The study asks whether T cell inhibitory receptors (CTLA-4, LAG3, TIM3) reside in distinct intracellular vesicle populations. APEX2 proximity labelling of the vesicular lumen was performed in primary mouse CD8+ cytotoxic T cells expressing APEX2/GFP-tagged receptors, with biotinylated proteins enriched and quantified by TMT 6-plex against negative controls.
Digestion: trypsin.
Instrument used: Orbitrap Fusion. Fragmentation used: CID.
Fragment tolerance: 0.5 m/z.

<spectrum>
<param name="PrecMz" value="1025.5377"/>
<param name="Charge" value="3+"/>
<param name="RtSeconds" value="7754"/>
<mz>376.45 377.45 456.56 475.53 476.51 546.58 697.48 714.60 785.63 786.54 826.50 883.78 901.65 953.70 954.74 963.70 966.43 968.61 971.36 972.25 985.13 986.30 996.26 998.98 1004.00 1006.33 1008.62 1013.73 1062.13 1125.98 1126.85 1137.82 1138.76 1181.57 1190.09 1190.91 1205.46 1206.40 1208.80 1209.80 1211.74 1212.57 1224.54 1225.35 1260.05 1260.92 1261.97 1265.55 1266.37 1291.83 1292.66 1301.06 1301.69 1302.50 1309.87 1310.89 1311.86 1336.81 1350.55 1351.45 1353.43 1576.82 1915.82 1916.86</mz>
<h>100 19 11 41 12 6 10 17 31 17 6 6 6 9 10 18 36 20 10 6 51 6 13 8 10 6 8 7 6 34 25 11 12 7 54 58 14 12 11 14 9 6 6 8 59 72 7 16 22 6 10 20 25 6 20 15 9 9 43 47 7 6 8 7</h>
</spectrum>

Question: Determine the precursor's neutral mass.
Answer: 3073.591 Da, calculated as (m/z − 1.00728) × 3.

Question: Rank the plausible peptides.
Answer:
1. (+229.16)-IIEEAPAAIATPAVFEHMEQC(+47.98)AVK(+229.16) [high]

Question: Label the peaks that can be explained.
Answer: [(376.45, "y1+"), (1190.91, "b10-H2O+"), (1190.09, "b20++"), (1350.55, "b23++"), (475.53, "y2+"), (1125.98, "b19++"), (785.63, "b5+"), (1309.87, "b11+"), (1301.06, "b22++"), (377.45, "y1+ 13C"), (714.60, "b4+"), (786.54, "b5+ 13C"), (1265.55, "b21++"), (1310.89, "b11+ 13C"), (476.51, "y2+ 13C"), (456.56, "b2+"), (1137.82, "b9+"), (1208.80, "b10+"), (697.48, "y4+"), (954.74, "y6+"), (953.70, "b7+"), (883.78, "y13++"), (546.58, "y3+")]

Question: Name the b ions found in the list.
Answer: b2, b4, b5, b7, b9, b10, b11, b19, b20, b21, b22 and b23.